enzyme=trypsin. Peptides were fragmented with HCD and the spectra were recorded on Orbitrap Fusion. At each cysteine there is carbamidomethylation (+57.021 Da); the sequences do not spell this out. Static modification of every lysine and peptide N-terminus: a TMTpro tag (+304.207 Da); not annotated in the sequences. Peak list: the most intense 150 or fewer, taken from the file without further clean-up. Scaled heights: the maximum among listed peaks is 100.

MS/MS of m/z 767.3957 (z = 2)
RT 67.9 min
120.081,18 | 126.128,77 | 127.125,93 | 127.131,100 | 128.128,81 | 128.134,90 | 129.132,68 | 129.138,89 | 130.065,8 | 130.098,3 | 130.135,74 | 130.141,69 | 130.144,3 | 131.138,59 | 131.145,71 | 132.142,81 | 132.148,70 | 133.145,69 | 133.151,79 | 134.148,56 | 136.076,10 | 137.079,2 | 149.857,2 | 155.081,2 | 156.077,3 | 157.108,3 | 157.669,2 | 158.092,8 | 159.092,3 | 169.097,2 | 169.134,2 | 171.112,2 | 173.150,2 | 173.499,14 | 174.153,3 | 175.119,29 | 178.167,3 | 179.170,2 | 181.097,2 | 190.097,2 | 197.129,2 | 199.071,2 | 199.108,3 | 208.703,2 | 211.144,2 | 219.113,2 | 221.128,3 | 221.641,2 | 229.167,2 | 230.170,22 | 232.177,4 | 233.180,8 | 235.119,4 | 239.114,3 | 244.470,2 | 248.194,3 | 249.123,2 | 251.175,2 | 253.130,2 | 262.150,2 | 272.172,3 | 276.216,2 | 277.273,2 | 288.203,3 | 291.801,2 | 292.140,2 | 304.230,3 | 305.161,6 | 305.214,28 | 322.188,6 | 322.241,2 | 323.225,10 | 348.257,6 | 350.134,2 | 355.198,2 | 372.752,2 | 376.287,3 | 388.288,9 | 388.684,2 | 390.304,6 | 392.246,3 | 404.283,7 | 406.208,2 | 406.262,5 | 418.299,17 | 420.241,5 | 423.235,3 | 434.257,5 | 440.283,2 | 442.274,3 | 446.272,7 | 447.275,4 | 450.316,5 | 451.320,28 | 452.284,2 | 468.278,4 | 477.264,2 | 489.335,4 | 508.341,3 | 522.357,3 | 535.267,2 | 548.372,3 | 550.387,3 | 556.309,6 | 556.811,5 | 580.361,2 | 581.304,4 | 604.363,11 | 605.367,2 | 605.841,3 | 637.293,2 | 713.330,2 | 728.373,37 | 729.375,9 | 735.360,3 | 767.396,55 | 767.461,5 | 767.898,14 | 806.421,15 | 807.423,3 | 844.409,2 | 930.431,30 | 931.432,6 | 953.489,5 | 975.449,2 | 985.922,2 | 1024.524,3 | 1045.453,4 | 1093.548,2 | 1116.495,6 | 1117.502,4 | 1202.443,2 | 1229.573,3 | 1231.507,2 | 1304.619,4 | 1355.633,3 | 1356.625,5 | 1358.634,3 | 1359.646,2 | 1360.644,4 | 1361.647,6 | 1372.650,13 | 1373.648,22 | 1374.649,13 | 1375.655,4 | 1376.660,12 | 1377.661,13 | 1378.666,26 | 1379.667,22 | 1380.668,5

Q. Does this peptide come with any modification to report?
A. None.

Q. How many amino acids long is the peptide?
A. A total of 11 residues.

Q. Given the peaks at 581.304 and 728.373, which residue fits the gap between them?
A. With a residue mass of 147.068, phenylalanine (F) matches the gap of 147.069.

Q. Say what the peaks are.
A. y1 +R 175.119, y2 +F 322.188, y3 +T 423.235, y5 +AS 581.304, y6 +F 728.373, y8 +SD 930.431, y9 +D 1045.453, y10 +A 1116.495, b1 +L 418.299, b2 +A 489.335, b3 +D 604.363, b5 +SD 806.421, b6 +F 953.489, b7 +A 1024.524, y1-H2O 157.108, y1-NH3 158.092, y2-NH3 305.161, y3-NH3 406.208, b8-H2O 1093.548, a1 390.304, precursor++ 767.396, internal-SDF 350.134, Imm-F 120.081, cleaved tag 305.214, reporter 126.128, reporter 127.125, reporter 127.131, reporter 128.128, reporter 128.134, reporter 129.132, reporter 129.138, reporter 130.135, reporter 130.141, reporter 130.144, reporter 131.138, reporter 131.145, reporter 132.142, reporter 132.148, reporter 133.145, reporter 133.151, reporter 134.148, b3 iso1 605.367, y6 iso1 729.375, precursor++ iso1 767.898, b5 iso1 807.423, y8 iso1 931.432, y10 iso1 1117.502

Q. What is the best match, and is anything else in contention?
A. LADSDFASTFR
Probability: 0.99
Alternatives: none found

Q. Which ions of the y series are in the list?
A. y1, y2, y3, y5, y6, y8, y9 and y10.